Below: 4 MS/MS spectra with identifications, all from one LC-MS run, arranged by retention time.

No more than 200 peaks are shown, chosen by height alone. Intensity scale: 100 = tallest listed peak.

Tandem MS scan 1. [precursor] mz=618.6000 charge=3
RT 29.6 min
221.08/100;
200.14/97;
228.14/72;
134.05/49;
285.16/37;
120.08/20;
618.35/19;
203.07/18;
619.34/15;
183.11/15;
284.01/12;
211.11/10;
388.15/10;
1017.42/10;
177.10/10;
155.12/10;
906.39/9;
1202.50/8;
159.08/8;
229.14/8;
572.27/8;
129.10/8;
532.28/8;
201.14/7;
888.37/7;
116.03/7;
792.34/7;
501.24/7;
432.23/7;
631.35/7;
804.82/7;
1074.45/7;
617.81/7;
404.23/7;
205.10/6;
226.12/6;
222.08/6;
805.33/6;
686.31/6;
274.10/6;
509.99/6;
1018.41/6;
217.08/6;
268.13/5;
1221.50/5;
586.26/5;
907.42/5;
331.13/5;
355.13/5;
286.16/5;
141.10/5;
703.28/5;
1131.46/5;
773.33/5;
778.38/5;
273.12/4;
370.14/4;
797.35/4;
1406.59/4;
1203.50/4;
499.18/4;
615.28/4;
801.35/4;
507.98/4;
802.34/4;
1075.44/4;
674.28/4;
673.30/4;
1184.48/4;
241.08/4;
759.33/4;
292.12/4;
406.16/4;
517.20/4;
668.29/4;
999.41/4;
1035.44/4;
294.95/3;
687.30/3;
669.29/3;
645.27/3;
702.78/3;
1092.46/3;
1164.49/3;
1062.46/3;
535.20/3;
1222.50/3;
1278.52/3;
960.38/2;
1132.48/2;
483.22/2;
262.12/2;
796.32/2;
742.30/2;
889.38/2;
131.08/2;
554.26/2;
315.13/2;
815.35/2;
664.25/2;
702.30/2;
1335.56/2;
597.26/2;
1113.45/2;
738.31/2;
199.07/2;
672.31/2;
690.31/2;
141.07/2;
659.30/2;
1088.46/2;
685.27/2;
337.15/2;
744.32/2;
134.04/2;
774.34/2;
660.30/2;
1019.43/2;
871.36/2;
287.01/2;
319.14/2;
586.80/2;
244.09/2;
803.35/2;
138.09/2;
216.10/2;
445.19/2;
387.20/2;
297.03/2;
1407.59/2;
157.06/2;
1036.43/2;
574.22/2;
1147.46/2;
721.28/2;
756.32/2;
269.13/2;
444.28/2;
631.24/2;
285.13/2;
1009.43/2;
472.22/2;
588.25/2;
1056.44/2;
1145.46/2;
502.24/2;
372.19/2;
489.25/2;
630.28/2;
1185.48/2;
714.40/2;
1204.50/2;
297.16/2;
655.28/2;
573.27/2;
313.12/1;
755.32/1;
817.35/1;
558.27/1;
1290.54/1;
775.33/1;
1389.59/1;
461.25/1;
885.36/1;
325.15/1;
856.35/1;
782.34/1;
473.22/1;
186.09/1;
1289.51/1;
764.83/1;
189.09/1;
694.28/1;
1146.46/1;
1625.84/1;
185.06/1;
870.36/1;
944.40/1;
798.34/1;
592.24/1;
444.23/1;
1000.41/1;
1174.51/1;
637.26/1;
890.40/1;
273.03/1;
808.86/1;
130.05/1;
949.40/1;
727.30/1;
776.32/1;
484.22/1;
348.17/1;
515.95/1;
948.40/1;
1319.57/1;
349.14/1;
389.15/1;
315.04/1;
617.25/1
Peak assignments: 221.08 y2; 200.14 a2; 228.14 b2; 134.05 y1; 285.16 b3; 120.08 immonium F; 203.07 y2-H2O; 211.11 b2-NH3; 388.15 y5-H2O; 1017.42 y10-H2O; 177.10 internal GF-CO; 906.39 y9; 159.08 internal AS; 229.14 b2 13C; 201.14 a2 13C; 888.37 y9-H2O; 116.03 y1-H2O; 792.34 y8; 501.24 internal EENK; 432.23 b4; 804.82 y17-H2O 2+; 404.23 a4; 205.10 internal GF; 222.08 y2 13C; 805.33 y17-H2O 2+ 13C; 274.10 y3-H2O; 217.08 internal SE; 268.13 b3-NH3; 586.26 b7-NH3; 331.13 y4-H2O; 286.16 b3 13C; 703.28 y15-NH3 2+; 773.33 b16-NH3 2+; 273.12 internal GGAS; 801.35 b9-H2O; 802.34 b9-NH3; 674.28 y14-H2O 2+; 673.30 b8-NH3; 292.12 y3; 406.16 y5; 517.20 y6-H2O; 1035.44 y10; 702.78 y15-H2O 2+; 1164.49 y11; 1062.46 b11; 535.20 y6; 262.12 internal GFG; 889.38 y9-H2O 13C; 131.08 internal AS-CO; 315.13 internal EGGA; 664.25 y7; 199.07 internal SE-H2O; 672.31 b8-H2O; 690.31 b8; 141.07 internal AS-H2O; 744.32 b15-H2O 2+; 319.14 internal GFGG; 244.09 internal EN; 803.35 b9-NH3 13C; 216.10 internal GAS; 445.19 y9-NH3 2+; 574.22 y11-NH3 2+; 472.22 b5-NH3; 502.24 internal EENK 13C; 372.19 internal ENK; 489.25 b5; 817.35 b17 2+; 775.33 y8-NH3; 461.25 a5; 186.09 internal GGA; 189.09 internal SE-CO; 870.36 y18 2+; 808.86 b17-NH3 2+; 949.40 b10 13C; 776.32 y8-NH3 13C; 948.40 b10; 1319.57 b13; 349.14 y4; 389.15 y5-H2O 13C
Match: NLGFGGGSEENKEEGGASD
Confidence: 99%
Residues whose order the peaks leave open: G6-S8

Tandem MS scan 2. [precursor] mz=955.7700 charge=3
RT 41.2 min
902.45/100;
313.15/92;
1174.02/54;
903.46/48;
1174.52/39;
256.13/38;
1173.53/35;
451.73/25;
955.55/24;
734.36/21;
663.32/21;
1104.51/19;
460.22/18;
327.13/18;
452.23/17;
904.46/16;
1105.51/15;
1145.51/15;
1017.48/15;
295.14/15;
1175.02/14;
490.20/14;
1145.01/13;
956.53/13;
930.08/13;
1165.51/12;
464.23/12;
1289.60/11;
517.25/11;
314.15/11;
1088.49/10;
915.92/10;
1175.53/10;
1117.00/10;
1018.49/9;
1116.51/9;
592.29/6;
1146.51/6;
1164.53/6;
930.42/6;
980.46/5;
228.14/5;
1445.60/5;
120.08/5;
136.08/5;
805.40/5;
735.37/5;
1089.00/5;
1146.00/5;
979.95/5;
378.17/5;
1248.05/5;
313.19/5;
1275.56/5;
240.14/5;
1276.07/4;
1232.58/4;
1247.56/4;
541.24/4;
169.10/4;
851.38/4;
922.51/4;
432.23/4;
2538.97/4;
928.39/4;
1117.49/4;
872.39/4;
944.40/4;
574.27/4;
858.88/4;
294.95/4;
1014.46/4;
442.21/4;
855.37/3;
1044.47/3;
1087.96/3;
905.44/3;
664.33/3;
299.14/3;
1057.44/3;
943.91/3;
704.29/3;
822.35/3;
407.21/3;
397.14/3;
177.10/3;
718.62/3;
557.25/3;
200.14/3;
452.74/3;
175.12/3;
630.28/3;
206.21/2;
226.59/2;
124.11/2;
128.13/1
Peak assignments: 902.45 y9; 903.46 y9 13C; 1174.52 b12-NH3 13C; 1173.53 b12-NH3; 451.73 y9 2+; 734.36 y7; 663.32 y6; 1104.51 y11; 452.23 y9 2+ 13C; 904.46 y9 13C2; 1105.51 y11 13C; 1017.48 y10; 464.23 y4; 1289.60 y14; 915.92 b19-H2O 2+; 1175.53 b12-NH3 13C2; 1018.49 y10 13C; 592.29 y5; 120.08 immonium F; 805.40 y8; 735.37 y7 13C; 240.14 internal PAA; 1232.58 y13; 432.23 internal NLGF; 872.39 b18-H2O 2+; 1087.96 y22-NH3 2+; 407.21 y3; 175.12 y1
Match: KNLGFGGGSEENKEEGGASDPAAAQGMTR
Confidence: 90%
Residues whose order the peaks leave open: K1-E15, G17-A18, M27-T28

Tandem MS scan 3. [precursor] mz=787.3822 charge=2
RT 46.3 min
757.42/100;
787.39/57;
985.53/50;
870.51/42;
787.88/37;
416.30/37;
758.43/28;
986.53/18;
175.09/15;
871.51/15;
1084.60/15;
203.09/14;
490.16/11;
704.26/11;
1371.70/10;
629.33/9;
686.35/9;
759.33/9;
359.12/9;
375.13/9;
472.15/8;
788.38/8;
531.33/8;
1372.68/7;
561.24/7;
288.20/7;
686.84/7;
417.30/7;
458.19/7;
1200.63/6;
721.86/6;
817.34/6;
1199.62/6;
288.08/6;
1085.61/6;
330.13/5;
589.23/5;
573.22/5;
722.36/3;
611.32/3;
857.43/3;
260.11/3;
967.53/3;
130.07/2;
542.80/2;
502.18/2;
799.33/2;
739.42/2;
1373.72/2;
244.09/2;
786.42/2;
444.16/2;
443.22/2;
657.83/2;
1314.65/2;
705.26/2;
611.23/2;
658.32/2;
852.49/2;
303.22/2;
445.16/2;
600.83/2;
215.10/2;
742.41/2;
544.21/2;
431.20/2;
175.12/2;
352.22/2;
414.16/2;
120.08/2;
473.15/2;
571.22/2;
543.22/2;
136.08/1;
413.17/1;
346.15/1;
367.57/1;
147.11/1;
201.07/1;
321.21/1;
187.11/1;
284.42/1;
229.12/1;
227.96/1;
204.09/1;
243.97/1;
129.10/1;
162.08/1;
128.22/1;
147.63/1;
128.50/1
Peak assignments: 757.42 y6; 787.39 parent 2+; 985.53 y8; 870.51 y7; 787.88 parent 2+ 13C; 416.30 y3; 758.43 y6 13C; 986.53 y8 13C; 175.09 a2; 871.51 y7 13C; 1084.60 y9; 203.09 b2; 490.16 b5; 704.26 b7; 359.12 internal AGDD; 375.13 b4; 472.15 b5-H2O; 788.38 parent 2+ 13C2; 531.33 y4; 561.24 a6; 417.30 y3 13C; 1200.63 y10 13C; 721.86 y13 2+; 817.34 b8; 1199.62 y10; 288.08 internal GDD; 1085.61 y9 13C; 330.13 internal DDV; 589.23 b6; 722.36 y13 2+ 13C; 611.32 internal PEDLR; 260.11 b3; 967.53 y8-H2O; 542.80 y9 2+; 799.33 b8-H2O; 739.42 y6-H2O; 244.09 internal AGD; 443.22 internal DVDL; 657.83 y11 2+; 1314.65 y11; 705.26 b7 13C; 852.49 y7-H2O; 303.22 y2; 445.16 internal DDVD; 215.10 internal DV; 473.15 b5-H2O 13C; 571.22 b6-H2O; 147.11 y1; 187.11 internal DV-CO; 229.12 internal DL; 204.09 b2 13C; 129.10 y1-H2O
Match: MAGDDVDLPEDLRK
Confidence: 99%
Residues whose order the peaks leave open: P9-E10

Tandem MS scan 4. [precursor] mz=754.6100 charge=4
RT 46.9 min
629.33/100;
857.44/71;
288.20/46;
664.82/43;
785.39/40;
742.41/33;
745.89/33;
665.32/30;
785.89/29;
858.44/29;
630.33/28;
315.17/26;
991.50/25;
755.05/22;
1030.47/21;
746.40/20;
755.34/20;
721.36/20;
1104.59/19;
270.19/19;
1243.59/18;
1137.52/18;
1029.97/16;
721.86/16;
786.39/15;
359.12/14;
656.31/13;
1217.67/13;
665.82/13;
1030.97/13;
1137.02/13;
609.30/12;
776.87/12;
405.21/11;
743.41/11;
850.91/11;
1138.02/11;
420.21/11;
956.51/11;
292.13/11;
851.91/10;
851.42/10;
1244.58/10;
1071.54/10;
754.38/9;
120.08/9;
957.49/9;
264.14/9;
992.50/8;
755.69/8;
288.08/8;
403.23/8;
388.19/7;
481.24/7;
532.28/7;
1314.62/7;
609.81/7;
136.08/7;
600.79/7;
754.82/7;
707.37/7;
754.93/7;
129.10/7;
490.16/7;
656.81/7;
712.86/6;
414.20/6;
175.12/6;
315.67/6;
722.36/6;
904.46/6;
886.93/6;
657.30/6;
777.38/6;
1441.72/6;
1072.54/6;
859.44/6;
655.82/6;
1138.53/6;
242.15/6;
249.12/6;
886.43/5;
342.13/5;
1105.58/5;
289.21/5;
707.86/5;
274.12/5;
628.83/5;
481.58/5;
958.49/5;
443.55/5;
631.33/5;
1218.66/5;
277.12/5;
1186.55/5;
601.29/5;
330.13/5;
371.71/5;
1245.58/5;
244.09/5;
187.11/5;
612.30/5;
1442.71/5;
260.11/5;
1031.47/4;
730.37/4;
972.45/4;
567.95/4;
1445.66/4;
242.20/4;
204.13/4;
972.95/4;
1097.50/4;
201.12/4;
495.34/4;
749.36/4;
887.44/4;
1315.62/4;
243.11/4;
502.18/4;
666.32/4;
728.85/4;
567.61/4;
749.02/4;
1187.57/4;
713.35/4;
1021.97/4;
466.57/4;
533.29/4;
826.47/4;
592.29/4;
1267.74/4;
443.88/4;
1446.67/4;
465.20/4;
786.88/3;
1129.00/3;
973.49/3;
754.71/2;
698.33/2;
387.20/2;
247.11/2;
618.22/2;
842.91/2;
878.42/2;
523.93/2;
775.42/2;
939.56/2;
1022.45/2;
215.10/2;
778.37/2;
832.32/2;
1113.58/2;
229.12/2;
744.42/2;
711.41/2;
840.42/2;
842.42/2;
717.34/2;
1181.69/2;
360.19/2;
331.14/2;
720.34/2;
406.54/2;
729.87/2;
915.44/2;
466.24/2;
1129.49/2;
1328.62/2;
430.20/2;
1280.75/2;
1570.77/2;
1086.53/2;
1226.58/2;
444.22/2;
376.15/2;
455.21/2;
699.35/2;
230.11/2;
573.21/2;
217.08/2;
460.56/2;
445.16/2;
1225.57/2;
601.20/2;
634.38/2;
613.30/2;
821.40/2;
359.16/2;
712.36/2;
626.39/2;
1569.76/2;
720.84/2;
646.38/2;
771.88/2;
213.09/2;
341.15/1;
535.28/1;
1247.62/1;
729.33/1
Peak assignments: 629.33 y5; 857.44 y7; 288.20 y2; 664.82 b11 2+; 785.39 b13 2+; 742.41 y6; 665.32 b11 2+ 13C; 785.89 b13 2+ 13C; 858.44 y7 13C; 630.33 y5 13C; 315.17 y5 2+; 1030.47 b18 2+ 13C; 721.36 b12 2+; 270.19 b2; 1243.59 y11; 1137.52 b20 2+ 13C; 1029.97 b18 2+; 721.86 b12 2+ 13C; 786.39 b13 2+ 13C2; 359.12 internal DEN; 656.31 b11-NH3 2+; 665.82 b11 2+ 13C2; 1030.97 b18 2+ 13C2; 1137.02 b20 2+; 776.87 b13-NH3 2+; 743.41 y6 13C; 850.91 b14 2+; 1138.02 b20 2+ 13C2; 956.51 y8; 851.91 b14 2+ 13C2; 851.42 b14 2+ 13C; 1244.58 y11 13C; 1071.54 y9; 957.49 b8; 288.08 internal GDD; 403.23 y3; 481.24 b12 3+; 532.28 y4; 1314.62 y12; 600.79 b10 2+; 490.16 internal MDEN; 656.81 b11-NH3 2+ 13C; 712.86 b12-H2O 2+ 13C; 175.12 y1; 315.67 y5 2+ 13C; 722.36 b12 2+ 13C2; 886.93 b15 2+ 13C; 657.30 b11-NH3 2+ 13C2; 1441.72 b12; 1072.54 y9 13C; 859.44 y7 13C2; 655.82 b11-H2O 2+; 242.15 internal QI; 886.43 b15 2+; 342.13 internal PED; 289.21 y2 13C; 481.58 b12 3+ 13C; 443.55 b11 3+; 631.33 y5 13C2; 330.13 internal DDV; 371.71 y6 2+; 1245.58 y11 13C2; 244.09 internal EN; 187.11 internal DV-CO; 612.30 y5-NH3; 260.11 internal QM; 1031.47 b18 2+ 13C3; 972.45 b17 2+; 567.95 b14 3+ 13C; 1445.66 y13; 242.20 a2; 972.95 b17 2+ 13C; 201.12 internal DL-CO; 495.34 b4; 887.44 b15 2+ 13C2; 1315.62 y12 13C; 243.11 internal NQ; 666.32 b11 2+ 13C3; 567.61 b14 3+; 443.88 b11 3+ 13C; 1446.67 y13 13C; 523.93 b13 3+; 215.10 internal DV; 778.37 y14-H2O 2+; 229.12 internal DL; 744.42 y6 13C2; 711.41 b6; 840.42 y7-NH3; 331.14 internal QMA; 1328.62 b11; 1570.77 b13 13C; 1086.53 b9; 1226.58 y11-H2O 13C; 444.22 b11 3+ 13C2; 455.21 internal DLPE; 217.08 internal SE; 445.16 internal DDVD; 1225.57 y11-H2O; 613.30 y11-H2O 2+; 712.36 b12-H2O 2+; 1569.76 b13
Match: RLPKSEMDENQIQMAGDDVDLPEDLR isolated at M+1
Confidence: 90%
Residues whose order the peaks leave open: R1-L2, P3-K4, S5-E6, M7-D8, G16-D17

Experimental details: The sample was prepared from Homo sapiens. Fragmentation type: HCD.